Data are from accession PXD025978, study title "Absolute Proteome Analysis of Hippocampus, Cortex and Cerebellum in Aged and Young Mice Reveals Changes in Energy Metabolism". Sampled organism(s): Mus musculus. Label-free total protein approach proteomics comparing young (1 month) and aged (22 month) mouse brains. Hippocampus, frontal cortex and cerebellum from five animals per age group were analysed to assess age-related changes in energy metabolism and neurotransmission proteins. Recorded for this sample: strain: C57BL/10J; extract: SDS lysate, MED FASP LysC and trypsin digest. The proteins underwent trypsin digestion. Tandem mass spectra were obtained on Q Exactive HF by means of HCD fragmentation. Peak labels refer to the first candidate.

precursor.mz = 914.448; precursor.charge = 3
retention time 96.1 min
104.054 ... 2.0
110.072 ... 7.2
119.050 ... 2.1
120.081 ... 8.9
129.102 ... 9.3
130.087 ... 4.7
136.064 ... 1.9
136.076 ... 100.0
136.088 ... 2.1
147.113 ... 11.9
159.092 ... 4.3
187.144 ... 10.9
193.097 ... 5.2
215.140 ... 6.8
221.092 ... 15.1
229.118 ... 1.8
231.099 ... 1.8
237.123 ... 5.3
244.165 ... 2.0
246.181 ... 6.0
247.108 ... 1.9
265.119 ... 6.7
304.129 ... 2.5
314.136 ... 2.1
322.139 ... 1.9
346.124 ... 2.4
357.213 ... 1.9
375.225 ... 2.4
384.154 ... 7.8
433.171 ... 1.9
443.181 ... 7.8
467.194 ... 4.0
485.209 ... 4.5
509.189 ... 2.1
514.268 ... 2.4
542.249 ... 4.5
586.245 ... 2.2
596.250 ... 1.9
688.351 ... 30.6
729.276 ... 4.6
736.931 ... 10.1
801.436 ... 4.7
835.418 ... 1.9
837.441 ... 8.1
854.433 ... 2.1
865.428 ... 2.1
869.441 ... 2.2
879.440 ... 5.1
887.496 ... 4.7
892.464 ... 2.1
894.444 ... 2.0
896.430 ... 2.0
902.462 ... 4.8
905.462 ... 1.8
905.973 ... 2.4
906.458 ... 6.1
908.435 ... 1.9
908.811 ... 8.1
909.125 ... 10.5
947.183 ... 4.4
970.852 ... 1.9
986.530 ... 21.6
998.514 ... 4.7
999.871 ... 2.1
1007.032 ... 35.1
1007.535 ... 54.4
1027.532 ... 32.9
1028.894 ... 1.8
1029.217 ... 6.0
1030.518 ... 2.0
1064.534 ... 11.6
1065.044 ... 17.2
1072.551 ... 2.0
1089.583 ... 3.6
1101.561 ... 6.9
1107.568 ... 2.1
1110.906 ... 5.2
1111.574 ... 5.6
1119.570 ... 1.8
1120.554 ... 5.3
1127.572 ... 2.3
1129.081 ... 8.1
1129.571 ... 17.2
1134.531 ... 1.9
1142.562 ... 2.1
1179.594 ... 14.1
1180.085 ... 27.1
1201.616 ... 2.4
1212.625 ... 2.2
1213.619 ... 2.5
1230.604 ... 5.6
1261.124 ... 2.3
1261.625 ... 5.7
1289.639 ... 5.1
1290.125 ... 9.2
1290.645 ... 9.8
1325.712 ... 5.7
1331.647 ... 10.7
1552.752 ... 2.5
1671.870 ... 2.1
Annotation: 129.102 = y1-18 | 130.087 = y1-17 | 136.076 = immonium Y | 147.113 = y1 | 193.097 = a2 | 221.092 = b2 | 229.118 = internal EV | 231.099 = internal TE | 237.123 = internal YT-28 | 246.181 = y2 | 247.108 = internal YT-18 | 265.119 = internal YT | 304.129 = internal GYT-18 | 314.136 = internal PTD | 322.139 = internal GYT | 346.124 = internal TED | 357.213 = y3-18 | 375.225 = y3 | 384.154 = b3 | 443.181 = internal TEDP | 467.194 = b4-18 | 485.209 = b4 | 509.189 = internal YTED | 514.268 = y9^2 | 542.249 = internal PTDEV | 688.351 = y6 | 729.276 = b6 | 801.436 = y7 | 837.441 = y14^2 | 908.435 = prec-18^3 | 998.514 = y17-17^2 | 1007.032 = y17^2 | 1007.535 = y17^2+i | 1027.532 = y9 | 1064.534 = y18^2 | 1065.044 = y18^2+i | 1120.554 = y19-17^2 | 1129.081 = y19^2 | 1142.562 = y10 | 1179.594 = y20^2 | 1180.085 = y20^2+i | 1261.124 = y21^2 | 1261.625 = y21^2+i | 1289.639 = y22^2
Proposed peptides:
- YGYTEDPLEVRIYDPEIPTDEVK 0.99
Elemental formula: C124H185N27O43 | Monoisotopic mass: 2740.3120 Da | Backbone bonds with an ion: 14 of 22 | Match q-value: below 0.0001 | Precursor neutral mass: 2740.322 Da | Order not fixed by the main ion series: P7-E9, V10-Y13, P15-E16, P18-D20